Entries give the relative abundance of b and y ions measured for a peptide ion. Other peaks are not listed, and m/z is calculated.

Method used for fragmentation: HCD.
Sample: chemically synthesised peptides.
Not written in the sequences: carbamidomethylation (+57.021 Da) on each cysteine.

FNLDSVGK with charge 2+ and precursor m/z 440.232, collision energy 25
  147.113, 4 "y1"
  204.134, 30 "y2"
  262.119, 67 "b2"
  303.203, 7 "y3"
  309.676, 1 "y6^2"
  366.698, 2 "y7^2"
  375.203, 4 "b3"
  390.235, 31 "y4"
  490.230, 2 "b4"
  505.262, 45 "y5"
  618.346, 100 "y6"
  732.389, 49 "y7"

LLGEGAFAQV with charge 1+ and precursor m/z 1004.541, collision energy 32
  227.175, 35 "b2"
  246.145, 100 "y2"
  284.197, 30 "b3"
  317.182, 48 "y3"
  413.239, 33 "b4"
  464.250, 32 "y4"
  470.261, 12 "b5"
  541.298, 79 "b6"
  592.309, 12 "y6"
  688.366, 60 "b7"
  759.404, 59 "b8"
  778.373, 23 "y8"
  887.462, 32 "b9"
  891.457, 12 "y9"

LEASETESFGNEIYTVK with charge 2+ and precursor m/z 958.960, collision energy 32
  147.113, 19 "y1"
  243.134, 100 "b2"
  246.181, 14 "y2"
  314.171, 29 "b3"
  347.229, 31 "y3"
  401.203, 8 "b4"
  510.292, 51 "y4"
  530.246, 6 "b5"
  623.376, 18 "y5"
  631.293, 5 "b6"
  752.419, 7 "y6"
  760.336, 5 "b7"
  847.368, 2 "b8"
  866.462, 7 "y7"
  923.483, 40 "y8"
  994.436, 2 "b9"
  1070.552, 22 "y9"
  1157.584, 40 "y10"
  1286.626, 18 "y11"
  1294.543, 2 "b12"
  1387.674, 23 "y12"
  1516.717, 6 "y13"
  1603.749, 8 "y14"
  1674.786, 5 "y15"

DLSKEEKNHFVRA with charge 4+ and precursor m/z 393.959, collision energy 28
  229.118, 4 "b2"
  246.156, 3 "y2"
  246.650, 3 "y4^2"
  315.180, 6 "y5^2"
  345.224, 11 "y3"
  372.201, 5 "y6^2"
  419.895, 10 "y10^3"
  436.248, 4 "y7^2"
  443.226, 22 "b11^3"
  444.245, 2 "b4"
  448.905, 100 "y11^3"
  486.600, 13 "y12^3"
  492.293, 15 "y4"
  500.770, 7 "y8^2"
  541.267, 4 "b9^2"
  565.291, 28 "y9^2"
  629.352, 7 "y5"
  664.336, 2 "b11^2"
  672.855, 5 "y11^2"
  743.395, 4 "y6"

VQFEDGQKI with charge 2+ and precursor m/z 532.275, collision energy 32
  132.102, 8 "y1"
  228.134, 62 "b2"
  260.197, 23 "y2"
  375.203, 6 "b3"
  388.255, 2 "y3"
  445.277, 19 "y4"
  482.740, 2 "y8^2"
  560.304, 40 "y5"
  689.346, 17 "y6"
  836.415, 100 "y7"
  964.473, 7 "y8"

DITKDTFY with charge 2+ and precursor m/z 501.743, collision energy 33
  182.081, 100 "y1"
  229.118, 22 "b2"
  329.150, 12 "y2"
  330.166, 5 "b3"
  430.197, 2 "y3"
  458.261, 3 "b4"
  545.224, 1 "y4"
  573.288, 14 "b5"
  673.319, 11 "y5"
  674.336, 30 "b6"
  774.367, 51 "y6"
  821.404, 8 "b7"

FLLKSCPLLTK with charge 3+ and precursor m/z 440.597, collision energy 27
  147.113, 17 "y1"
  248.160, 18 "y2"
  261.160, 21 "b2"
  286.194, 9 "y5^2"
  361.245, 14 "y3"
  423.731, 2 "b7^2"
  473.773, 53 "y8^2"
  530.315, 100 "y9^2"
  571.381, 25 "y5"
  586.857, 48 "y10^2"
  731.412, 10 "y6"
  749.401, 7 "b6"
  818.444, 78 "y7"
  946.539, 14 "y8"
  959.538, 2 "b8"

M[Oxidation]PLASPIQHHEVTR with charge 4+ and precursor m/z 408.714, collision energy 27
  175.119, 11 "y1"
  245.095, 16 "b2"
  260.137, 2 "y6^3"
  276.167, 12 "y2"
  321.172, 30 "y5^2"
  358.180, 17 "b3"
  372.868, 100 "y9^3"
  375.235, 20 "y3"
  389.701, 67 "y6^2"
  401.879, 17 "y10^3"
  425.558, 9 "y11^3"
  429.217, 38 "b4"
  453.731, 61 "y7^2"
  495.604, 19 "y13^3"
  504.278, 36 "y4"
  510.273, 64 "y8^2"
  516.249, 81 "b5"
  558.799, 98 "y9^2"
  602.315, 27 "y10^2"
  613.301, 5 "b6"
  637.834, 25 "y11^2"
  641.337, 66 "y5"
  694.376, 9 "y12^2"
  726.385, 2 "b7"
  778.395, 19 "y6"
  906.454, 6 "y7"